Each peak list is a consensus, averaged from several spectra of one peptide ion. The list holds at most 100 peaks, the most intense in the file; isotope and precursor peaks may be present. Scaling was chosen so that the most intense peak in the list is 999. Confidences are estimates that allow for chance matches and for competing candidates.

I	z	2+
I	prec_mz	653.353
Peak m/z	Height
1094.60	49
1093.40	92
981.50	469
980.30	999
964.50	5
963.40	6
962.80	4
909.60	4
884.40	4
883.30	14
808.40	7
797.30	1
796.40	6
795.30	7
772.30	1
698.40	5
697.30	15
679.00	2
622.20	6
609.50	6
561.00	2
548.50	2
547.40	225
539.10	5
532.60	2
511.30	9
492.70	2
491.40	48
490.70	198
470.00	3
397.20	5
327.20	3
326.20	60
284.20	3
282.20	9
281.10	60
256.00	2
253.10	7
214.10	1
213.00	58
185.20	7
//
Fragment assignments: 213.00: b2+, 326.20: b3+, 490.70: y7++, 547.40: y8++, 980.30: y7+, 1093.40: y8+, 1094.60: y8+ isotope
Candidate sequences:
1. VLIPWWNSYK, high
Modified residues: none; Molecular formula: C66H92N14O14; Explained intensity: 70%; Source protein: Isoleucine--tRNA ligase, cytoplasmic (irs1, O13651); Residues: 649-658; Protein's organism: Schizosaccharomyces pombe; Stretches of unproven order: V1-L2, P4-K10

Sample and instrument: organism=Schizosaccharomyces pombe. For these spectra the fragmentation method was CID. MS2 resolution: low (0.5 m/z tolerance).